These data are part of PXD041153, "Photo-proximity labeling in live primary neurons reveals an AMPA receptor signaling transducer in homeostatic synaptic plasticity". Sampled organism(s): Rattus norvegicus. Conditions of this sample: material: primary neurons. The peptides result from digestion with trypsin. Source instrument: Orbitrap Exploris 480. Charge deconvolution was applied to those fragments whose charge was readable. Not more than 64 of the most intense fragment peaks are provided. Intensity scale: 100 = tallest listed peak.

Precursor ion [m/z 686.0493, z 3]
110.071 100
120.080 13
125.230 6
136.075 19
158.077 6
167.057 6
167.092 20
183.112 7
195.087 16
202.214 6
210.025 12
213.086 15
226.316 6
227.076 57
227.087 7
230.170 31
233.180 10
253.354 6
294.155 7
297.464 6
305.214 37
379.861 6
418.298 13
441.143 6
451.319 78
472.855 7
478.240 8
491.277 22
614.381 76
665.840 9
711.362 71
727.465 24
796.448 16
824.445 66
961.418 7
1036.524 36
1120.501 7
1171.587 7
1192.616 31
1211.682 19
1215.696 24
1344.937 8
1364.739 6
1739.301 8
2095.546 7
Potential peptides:
- (tmtpro)-ADYGLPDVGHLYK(tmtpro) (99%)
Modified residues: a TMTpro tag on the N-terminus and a TMTpro tag on K13; Chemical formula: C83[13C]14H148N18[15N]4O26; Calculated monoisotopic mass: 2055.1286 Da; Share of listed intensity explained: 66%; Backbone bonds with an ion: 8 of 12; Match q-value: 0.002; Peptide ends: one end was not made by the enzyme
Annotated peaks:
110.071 Imm-H
136.075 Imm-Y
167.092 int(GH-CO)
195.087 int(GH)
213.086 int(PD)
294.155 int(VGH)
305.214 intact tag
451.319 y(1)
491.277 b(2)
614.381 y(2)
711.362 b(4)
727.465 y(3)
796.448 a(5)
824.445 b(5)
1036.524 b(7)
1192.616 b(9)